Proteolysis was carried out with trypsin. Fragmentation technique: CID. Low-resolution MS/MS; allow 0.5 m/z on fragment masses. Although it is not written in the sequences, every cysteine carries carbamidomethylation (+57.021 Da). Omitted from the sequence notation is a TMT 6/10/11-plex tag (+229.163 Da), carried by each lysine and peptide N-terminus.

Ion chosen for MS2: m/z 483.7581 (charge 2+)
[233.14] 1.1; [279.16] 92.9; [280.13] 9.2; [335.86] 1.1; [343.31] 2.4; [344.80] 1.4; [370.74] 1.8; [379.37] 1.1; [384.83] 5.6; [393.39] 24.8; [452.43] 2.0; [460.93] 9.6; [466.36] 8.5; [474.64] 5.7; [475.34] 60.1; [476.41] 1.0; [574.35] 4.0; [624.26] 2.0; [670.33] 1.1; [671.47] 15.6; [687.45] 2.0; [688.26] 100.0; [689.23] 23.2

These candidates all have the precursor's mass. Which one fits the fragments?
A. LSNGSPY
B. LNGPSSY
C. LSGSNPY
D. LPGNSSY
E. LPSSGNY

LSGSNPY, option C.

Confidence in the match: probable
Annotated peaks:
mz,ion
688.26,b5
279.16,y2
393.39,y3
689.23,b5 iso1
671.47,b5-NH3
474.64,p-H2O^2
574.35,b4
343.31,b1
624.26,y6